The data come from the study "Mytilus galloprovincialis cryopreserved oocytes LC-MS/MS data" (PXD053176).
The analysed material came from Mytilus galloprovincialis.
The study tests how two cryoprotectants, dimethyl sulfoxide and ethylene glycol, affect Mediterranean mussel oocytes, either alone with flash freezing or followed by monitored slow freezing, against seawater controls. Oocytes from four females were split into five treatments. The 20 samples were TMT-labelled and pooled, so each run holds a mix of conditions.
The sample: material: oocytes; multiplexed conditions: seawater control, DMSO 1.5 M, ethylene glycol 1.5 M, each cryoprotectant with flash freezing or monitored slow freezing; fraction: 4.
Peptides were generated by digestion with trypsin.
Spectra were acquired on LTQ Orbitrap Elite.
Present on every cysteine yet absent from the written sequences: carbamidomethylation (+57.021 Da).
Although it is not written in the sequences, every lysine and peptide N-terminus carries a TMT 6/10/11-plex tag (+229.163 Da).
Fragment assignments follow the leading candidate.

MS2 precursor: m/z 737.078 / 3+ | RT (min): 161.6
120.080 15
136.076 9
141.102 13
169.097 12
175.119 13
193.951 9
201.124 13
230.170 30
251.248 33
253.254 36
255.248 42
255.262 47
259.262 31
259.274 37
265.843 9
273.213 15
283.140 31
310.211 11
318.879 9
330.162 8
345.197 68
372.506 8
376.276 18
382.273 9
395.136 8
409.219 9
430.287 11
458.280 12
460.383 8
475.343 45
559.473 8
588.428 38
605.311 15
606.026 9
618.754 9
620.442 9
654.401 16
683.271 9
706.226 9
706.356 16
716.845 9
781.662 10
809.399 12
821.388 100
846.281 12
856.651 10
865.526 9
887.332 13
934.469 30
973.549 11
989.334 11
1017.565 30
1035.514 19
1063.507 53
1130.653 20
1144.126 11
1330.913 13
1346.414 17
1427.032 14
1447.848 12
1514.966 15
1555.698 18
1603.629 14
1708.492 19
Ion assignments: y1 376.28, y2 475.34, y3 588.43, y5 865.53, b1 345.20, b3 605.31, b4 706.36, b5 821.39, b6 934.47, b7 1063.51, a7 1035.51, internal PAN 283.14, Y immonium 136.08, tag ion 230.17
Ranked matches:
* DPYTDIELPANYIVK 0.99
Elemental formula: C97[13C]8H163N19[15N]2O30
Monoisotopic mass: 2208.2084 Da
Explained intensity: 39%
Measured neutral mass: 2208.212 Da